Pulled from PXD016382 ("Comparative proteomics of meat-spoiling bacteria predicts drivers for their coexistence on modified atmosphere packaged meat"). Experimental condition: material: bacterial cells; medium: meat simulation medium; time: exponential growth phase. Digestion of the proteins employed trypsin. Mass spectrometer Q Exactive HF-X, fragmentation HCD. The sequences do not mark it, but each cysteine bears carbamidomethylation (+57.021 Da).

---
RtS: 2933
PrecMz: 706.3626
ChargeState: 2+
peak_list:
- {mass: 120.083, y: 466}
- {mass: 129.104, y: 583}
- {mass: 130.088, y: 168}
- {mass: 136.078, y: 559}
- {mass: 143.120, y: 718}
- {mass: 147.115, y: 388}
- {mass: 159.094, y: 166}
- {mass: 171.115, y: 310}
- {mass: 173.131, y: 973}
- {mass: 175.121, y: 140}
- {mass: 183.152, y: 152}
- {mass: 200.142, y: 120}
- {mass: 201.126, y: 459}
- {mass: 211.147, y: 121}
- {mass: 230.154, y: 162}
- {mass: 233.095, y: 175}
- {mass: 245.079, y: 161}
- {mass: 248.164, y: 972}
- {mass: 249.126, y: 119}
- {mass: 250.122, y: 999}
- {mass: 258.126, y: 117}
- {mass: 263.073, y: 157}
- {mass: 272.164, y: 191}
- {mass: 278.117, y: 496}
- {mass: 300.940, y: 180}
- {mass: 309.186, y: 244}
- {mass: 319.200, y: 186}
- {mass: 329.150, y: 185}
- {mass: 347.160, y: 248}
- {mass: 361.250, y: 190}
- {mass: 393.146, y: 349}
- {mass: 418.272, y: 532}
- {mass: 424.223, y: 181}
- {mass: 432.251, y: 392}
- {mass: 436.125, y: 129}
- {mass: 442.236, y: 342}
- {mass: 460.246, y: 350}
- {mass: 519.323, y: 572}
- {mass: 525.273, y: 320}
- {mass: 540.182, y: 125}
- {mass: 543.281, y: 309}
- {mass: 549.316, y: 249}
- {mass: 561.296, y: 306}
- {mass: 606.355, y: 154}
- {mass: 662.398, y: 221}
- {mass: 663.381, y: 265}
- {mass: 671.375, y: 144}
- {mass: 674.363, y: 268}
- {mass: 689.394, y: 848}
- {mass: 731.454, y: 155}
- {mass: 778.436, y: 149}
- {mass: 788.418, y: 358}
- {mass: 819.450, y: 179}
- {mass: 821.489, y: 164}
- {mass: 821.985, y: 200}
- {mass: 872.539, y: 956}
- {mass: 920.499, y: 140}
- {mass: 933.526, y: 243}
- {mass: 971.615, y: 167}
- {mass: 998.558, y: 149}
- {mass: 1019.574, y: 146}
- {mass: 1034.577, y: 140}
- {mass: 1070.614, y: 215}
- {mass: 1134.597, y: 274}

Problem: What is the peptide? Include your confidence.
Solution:
1. NYDM(ox)PIIMVTAK (confident)

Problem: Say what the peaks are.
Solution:
129.104	y1-H2O
130.088	y1-NH3
136.078	imm. Y
147.115	y1
200.142	y2-H2O
201.126	y2-NH3
250.122	a2
272.164	int. VTA
278.117	b2
319.200	y3
393.146	b3
418.272	y4
540.182	b4
549.316	y5
662.398	y6
674.363	prec-CH4SO++
872.539	y8
1019.574	y9
1134.597	y10

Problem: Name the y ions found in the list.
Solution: y1, y3, y4, y5, y6, y8, y9 and y10.

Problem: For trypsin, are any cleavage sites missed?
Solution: No site was missed.